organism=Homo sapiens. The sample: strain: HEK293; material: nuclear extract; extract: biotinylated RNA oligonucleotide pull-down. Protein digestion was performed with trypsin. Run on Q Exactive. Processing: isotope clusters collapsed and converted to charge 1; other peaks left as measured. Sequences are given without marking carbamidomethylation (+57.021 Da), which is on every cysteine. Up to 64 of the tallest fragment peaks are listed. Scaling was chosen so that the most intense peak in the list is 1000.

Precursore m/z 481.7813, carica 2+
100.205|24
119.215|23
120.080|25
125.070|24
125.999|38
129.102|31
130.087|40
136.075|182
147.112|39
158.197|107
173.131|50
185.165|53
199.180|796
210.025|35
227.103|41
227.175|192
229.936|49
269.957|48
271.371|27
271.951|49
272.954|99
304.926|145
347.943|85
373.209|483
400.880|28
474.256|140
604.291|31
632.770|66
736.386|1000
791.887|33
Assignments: 147.112 -> y1+; 373.209 -> y3+; 474.256 -> y4+; 736.386 -> y6+; 227.175 -> b2+; 129.102 -> y1-H2O+; 130.087 -> y1-NH3+; 199.180 -> a2+; 227.103 -> int(PE); 136.075 -> immonium Y
Suggested sequence: LIYVTPEK (good, 95%)
Monoisotopic mass: 961.5484 Da
Share of listed intensity explained: 74%
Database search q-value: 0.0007
Observed mass: 961.548 Da